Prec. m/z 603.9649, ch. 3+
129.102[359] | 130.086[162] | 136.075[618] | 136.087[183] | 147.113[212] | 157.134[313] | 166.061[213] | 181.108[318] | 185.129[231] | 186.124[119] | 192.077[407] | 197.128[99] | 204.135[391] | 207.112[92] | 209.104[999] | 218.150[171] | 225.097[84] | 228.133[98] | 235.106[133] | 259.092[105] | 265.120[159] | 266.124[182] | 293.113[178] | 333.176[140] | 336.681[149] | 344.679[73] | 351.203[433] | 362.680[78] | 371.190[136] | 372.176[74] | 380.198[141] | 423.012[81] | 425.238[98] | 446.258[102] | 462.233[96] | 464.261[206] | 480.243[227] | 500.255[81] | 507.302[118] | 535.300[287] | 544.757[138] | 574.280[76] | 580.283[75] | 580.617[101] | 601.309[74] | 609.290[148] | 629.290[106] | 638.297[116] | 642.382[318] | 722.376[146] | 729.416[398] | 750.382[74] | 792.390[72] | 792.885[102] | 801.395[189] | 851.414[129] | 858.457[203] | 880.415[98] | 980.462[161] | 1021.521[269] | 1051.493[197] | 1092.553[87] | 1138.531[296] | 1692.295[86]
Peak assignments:
| m/z | ion |
|---|---|
| 147.113 | y1 +K |
| 204.135 | y2 +G |
| 351.203 | y3 +F |
| 480.243 | y4 +E |
| 609.290 | y5 +E |
| 722.376 | y6 +I |
| 851.414 | y7 +E |
| 980.462 | y8 +E |
| 1051.493 | y9 +A |
| 1138.531 | y10 +S |
| 638.297 | y11^2 +H |
| 801.395 | y15^2 |
| 580.283 | y16^3 +H |
| 209.104 | b2 +AH |
| 266.124 | b3 +G |
| 535.300 | b6 +IGV |
| 336.681 | b7^2 +H |
| 380.198 | b8^2 +S |
| 544.757 | b11^2 +AEE |
| 601.309 | b12^2 +I |
| 129.102 | y1-18 |
| 130.086 | y1-17 |
| 186.124 | y2-18 |
| 462.233 | y4-18 |
| 629.290 | y11-18^2 |
| 792.390 | y15-18^2 |
| 792.885 | y15-17^2 |
| 371.190 | b8-18^2 |
| 181.108 | a2 |
| 507.302 | a6 |
| 225.097 | internal HS |
| 228.133 | internal GIG |
| 259.092 | internal EE |
| 372.176 | internal EEI |
| 580.617 | y16^3+i |
Best hit: AHGIGVHSAEEIEEFGK, firm
Modified residues: none; Molecular formula: C79H120N22O27; Precursor mass error: +2.0 ppm; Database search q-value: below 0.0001; Precursor neutral mass: 1808.873 Da
Apparently also in the isolation window: LAYESPVIDAK (2+), giving b2 185.129, y2 218.150, y3 333.176, y6 642.382, y7 729.416, y8 858.457, y9 1021.521, y10 1092.553

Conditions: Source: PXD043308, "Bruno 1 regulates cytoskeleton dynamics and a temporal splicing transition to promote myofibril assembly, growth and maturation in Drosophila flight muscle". Species: Drosophila melanogaster. Conditions of this sample: material: flight muscle. Enzyme: trypsin. How were the spectra acquired? On Q Exactive HF, using HCD.